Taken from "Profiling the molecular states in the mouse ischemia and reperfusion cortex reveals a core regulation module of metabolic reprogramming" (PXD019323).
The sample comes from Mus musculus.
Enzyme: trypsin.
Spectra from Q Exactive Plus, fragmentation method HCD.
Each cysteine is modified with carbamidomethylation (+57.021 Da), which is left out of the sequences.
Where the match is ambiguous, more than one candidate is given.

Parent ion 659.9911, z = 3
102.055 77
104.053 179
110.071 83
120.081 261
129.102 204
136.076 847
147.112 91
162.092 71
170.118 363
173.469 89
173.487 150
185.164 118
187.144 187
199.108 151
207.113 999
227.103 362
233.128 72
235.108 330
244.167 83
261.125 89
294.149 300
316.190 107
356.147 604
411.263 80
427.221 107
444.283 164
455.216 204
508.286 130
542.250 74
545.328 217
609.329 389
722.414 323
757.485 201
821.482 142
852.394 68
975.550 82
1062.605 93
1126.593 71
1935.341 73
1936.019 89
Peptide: SFYPEEVSSMVLTK[hydroxyisobutyryl]M[Oxidation]K
Est. probability: 90%
Chemical formula: C88H140N18O29S2
Protein: Heat shock cognate 71 kDa protein (Hspa8, P63017)
Location: 113-128
Organism: Mus musculus
Ions assigned: [(102.06, "immonium E"), (104.05, "immonium M"), (120.08, "immonium F"), (129.10, "y1-H2O"), (136.08, "immonium Y"), (147.11, "y1"), (199.11, "internal PE-CO"), (207.11, "a2"), (227.10, "internal PE"), (233.13, "internal YP-CO"), (235.11, "b2"), (261.13, "internal YP"), (294.15, "y2"), (316.19, "internal TK[hydroxyisobutyryl]"), (356.15, "internal PEE"), (444.28, "y3-CH4SO"), (455.22, "internal PEEV"), (508.29, "y3"), (542.25, "internal PEEVS"), (545.33, "y4-CH4SO"), (609.33, "y4"), (722.41, "y5"), (757.49, "y6-CH4SO"), (821.48, "y6"), (1126.59, "y9")]